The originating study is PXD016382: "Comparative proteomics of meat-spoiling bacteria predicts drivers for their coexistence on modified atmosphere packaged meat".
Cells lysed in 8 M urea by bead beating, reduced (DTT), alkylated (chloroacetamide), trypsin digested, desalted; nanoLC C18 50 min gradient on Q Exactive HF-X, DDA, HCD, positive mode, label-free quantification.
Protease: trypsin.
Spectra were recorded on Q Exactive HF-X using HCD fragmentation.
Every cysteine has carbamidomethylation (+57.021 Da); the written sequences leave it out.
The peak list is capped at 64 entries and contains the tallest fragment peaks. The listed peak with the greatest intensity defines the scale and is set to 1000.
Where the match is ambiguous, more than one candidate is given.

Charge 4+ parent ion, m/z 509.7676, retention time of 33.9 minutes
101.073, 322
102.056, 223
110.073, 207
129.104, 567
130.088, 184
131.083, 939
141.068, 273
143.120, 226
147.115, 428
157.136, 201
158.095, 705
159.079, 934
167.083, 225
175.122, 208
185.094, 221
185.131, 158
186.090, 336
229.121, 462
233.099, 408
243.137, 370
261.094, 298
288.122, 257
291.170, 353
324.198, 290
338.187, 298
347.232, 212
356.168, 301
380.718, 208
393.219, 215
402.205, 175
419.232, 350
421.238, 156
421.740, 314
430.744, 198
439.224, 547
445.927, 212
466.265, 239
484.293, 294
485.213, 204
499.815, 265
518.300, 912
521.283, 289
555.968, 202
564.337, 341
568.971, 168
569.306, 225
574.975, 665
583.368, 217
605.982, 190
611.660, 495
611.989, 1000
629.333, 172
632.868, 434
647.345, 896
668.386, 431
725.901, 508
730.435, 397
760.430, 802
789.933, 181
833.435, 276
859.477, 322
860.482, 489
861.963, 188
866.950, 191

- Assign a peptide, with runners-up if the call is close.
  #1 NAQGSQDAHEAIRPSSVLR (confident)

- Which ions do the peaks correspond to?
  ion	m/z
immonium Q	101.073
immonium E	102.056
immonium H	110.073
a2	158.095
y1	175.122
b2	186.090
y12(3+)	445.927
y9(2+)	499.815
y15(3+)	555.968
y10(2+)	564.337
y16(3+)	574.975
y11(2+)	632.868
y12(2+)	668.386
y13(2+)	725.901
y14(2+)	789.933
y16(2+)	861.963
Another precursor seems to contribute: SAEFVHSLK [z=2] - y1 147.115, b2 159.079, b3 288.122, y3 347.232, y4 484.293, y6 730.435, y7 859.477